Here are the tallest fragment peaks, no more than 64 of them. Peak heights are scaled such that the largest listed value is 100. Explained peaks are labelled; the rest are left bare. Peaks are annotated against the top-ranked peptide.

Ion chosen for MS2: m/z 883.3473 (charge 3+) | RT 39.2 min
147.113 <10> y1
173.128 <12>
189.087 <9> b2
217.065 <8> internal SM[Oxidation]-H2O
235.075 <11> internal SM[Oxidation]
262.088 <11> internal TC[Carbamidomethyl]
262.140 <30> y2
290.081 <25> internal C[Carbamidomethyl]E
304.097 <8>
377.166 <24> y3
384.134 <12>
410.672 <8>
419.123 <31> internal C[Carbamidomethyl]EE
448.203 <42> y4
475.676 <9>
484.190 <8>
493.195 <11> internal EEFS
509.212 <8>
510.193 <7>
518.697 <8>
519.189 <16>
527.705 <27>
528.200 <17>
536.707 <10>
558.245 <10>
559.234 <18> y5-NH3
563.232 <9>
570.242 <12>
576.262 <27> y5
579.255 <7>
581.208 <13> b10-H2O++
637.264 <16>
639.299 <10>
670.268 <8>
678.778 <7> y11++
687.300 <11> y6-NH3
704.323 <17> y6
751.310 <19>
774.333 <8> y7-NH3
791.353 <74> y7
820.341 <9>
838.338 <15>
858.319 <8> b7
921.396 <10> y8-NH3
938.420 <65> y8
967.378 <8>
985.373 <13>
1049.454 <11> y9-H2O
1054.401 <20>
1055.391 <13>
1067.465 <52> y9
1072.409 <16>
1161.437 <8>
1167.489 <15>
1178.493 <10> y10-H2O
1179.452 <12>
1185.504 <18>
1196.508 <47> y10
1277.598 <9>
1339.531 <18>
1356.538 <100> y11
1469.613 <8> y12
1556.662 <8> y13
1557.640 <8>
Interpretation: STC[Carbamidomethyl]H[Oxidation]NQNSM[Oxidation]SIC[Carbamidomethyl]EEFSQQADDK (medium, 70%)
Observed mass: 2647.020 Da

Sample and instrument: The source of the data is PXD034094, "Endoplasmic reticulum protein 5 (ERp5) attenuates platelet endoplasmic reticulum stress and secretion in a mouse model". organism=Mus musculus. Recorded for this sample: genotype: wild type; material: platelet releasate; treatment: thrombin 0.5 U/ml; time: 5 min; sex: male. Digestion: trypsin. The fragmentation method was HCD, and the measurements were made on Q Exactive HF.